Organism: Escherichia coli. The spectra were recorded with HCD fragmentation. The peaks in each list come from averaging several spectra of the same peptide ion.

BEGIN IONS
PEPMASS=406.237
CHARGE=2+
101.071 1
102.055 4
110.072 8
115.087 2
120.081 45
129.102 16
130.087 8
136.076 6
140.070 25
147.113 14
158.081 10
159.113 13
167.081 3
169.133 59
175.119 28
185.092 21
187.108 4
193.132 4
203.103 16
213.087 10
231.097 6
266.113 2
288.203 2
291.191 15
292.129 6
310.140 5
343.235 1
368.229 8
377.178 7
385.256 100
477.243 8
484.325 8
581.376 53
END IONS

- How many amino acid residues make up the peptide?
  Number of residues: 7.

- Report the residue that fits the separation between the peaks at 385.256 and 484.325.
  Spacing 99.069 -> valine (V), residue mass 99.068.

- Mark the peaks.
  - 385.26: y3+
- 581.38: y5+
- 175.12: y1+
- 203.10: a2+
- 291.19: y5++
- 213.09: b2-H2O+
- 368.23: y3-NH3+
- 484.33: y4+
- 231.10: b2+
- 310.14: b3-H2O+
- 102.06: a1+
- 288.20: y2+

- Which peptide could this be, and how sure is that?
  - ETPVPLR [0.99]

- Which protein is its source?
  Protein AsmA (asmA, P28249), residues 558 to 564.

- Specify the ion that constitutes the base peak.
  The annotation at m/z 385.256 is y3+, which stands for the last 3 residues (PLR), charge 1+.

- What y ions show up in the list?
  y1, y2, y3, y4 and y5.

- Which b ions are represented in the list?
  b2.